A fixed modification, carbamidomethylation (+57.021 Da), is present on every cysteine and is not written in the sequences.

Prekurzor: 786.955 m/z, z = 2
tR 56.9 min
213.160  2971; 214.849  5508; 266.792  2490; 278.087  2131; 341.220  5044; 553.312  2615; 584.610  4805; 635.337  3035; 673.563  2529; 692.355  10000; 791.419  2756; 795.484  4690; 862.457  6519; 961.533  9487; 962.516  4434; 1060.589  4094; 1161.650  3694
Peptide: VLQATVVAVGSGSK[Lactyl]GK, uncertain, 60%; or VLQATVVAVGSGSKGK[Lactyl], outside chance, 10%
Measured neutral mass: 1571.895 Da
Fragment matches (top candidate): 213.160 b2; 341.220 b3; 635.337 y6; 692.355 y7; 791.419 y8; 862.457 y9; 961.533 y10; 1060.589 y11; 1161.650 y12

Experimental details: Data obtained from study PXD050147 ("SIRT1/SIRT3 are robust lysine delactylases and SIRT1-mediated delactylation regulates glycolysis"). Source species: Homo sapiens. HepG2 cell lysates were digested in solution with trypsin. Peptides were enriched with pan anti-Kla or pan anti-Kac antibody beads in NETN buffer, eluted with 0.1% TFA, and analysed label-free on a Q Exactive HF. The sample: strain: HepG2; material: cells; health: hepatoblastoma; genotype: SIRT1 knockout; extract: lysine lactylation peptide enrichment (pan anti-Kla). Enzymatic digestion was performed using trypsin. Instrument: Q Exactive HF, HCD.